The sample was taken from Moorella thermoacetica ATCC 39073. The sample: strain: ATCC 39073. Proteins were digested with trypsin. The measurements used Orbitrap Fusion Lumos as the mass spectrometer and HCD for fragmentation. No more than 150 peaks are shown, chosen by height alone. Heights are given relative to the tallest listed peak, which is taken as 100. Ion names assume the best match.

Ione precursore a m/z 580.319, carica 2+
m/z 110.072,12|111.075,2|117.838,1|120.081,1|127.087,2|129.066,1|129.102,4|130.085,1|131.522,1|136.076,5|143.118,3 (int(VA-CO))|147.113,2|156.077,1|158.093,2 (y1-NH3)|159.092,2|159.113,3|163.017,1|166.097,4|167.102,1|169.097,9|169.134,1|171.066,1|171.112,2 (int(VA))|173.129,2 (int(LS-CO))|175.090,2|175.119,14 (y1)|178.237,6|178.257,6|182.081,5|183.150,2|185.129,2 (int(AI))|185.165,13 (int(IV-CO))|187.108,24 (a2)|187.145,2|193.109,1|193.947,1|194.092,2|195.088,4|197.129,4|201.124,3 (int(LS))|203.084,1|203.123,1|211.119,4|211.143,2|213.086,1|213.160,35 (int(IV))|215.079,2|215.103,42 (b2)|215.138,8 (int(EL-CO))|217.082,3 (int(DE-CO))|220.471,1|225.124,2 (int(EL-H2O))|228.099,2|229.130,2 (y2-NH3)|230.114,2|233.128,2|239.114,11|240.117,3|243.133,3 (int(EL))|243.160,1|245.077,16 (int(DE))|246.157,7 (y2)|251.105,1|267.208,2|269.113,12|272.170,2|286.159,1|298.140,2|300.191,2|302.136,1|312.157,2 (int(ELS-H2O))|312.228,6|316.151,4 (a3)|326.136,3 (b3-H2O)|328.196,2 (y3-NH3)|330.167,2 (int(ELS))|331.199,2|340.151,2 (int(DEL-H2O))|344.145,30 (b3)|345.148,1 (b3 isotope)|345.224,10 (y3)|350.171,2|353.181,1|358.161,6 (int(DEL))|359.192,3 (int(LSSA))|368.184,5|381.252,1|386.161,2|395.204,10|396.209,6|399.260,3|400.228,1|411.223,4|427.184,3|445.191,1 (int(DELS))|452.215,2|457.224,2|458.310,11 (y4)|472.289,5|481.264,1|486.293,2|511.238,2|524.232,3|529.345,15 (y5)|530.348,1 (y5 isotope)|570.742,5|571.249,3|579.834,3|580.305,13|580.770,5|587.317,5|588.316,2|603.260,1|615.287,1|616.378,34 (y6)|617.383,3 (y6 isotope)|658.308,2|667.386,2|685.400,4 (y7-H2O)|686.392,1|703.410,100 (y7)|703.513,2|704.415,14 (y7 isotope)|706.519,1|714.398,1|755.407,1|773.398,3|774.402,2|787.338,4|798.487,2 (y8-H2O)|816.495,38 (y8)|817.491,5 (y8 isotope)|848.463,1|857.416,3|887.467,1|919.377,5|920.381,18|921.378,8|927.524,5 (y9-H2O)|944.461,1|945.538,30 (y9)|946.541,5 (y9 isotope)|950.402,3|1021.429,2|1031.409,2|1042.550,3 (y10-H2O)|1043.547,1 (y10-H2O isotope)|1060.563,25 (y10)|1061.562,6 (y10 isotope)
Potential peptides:
1. VDELSSAIVAR, probability 0.99
PTMs: none; Molecular formula: C49H86N14O18; Matched intensity: 64%; Bond coverage: 10 of 10; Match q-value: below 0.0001; Residues the ladder does not order: none
Another precursor seems to contribute: VNGNWDSLPR [z=2] - 272.170 y2, 472.289 y4, 587.317 y5, 773.398 y6, 944.461 y8